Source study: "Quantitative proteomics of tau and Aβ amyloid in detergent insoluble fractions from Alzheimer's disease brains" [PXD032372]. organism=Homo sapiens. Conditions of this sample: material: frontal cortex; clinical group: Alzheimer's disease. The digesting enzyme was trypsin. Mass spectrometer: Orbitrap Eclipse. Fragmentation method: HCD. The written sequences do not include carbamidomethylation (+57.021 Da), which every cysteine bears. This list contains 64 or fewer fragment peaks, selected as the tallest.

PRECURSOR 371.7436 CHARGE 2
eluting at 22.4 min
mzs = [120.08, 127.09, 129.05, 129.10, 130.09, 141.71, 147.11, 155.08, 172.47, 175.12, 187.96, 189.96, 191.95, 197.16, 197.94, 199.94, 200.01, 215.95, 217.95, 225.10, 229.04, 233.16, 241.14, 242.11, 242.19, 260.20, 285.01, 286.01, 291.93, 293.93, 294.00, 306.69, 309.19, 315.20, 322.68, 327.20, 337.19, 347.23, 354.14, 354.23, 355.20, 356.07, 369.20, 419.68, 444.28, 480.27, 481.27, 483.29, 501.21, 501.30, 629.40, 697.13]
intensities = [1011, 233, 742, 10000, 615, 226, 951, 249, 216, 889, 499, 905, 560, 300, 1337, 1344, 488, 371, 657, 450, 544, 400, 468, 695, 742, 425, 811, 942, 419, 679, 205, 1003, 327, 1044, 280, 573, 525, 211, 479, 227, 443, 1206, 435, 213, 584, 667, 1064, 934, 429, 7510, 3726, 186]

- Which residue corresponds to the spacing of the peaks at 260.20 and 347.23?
  They sit 87.03 apart, and that matches serine (S) (residue mass 87.03).

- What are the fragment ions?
  147.11: y1+ +K | 260.20: y2+ +L | 347.23: y3+ +S | 444.28: y4+ +P | 501.30: y5+ +G | 629.40: y6+ +K | 315.20: y6++ | 242.19: b2+ +LK | 483.29: b5+ +GPS | 129.10: y1-H2O+ | 130.09: y1-NH3+ | 306.69: y6-NH3++ | 242.11: internal-GPS | 355.20: internal-GPSL

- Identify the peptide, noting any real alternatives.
  LKGPSLK (confidence 0.99)

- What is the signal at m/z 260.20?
  Peak m/z 260.20 -> y2+: the last 2 residues (LK), charge 1+.

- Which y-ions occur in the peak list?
  y1, y2, y3, y4, y5 and y6.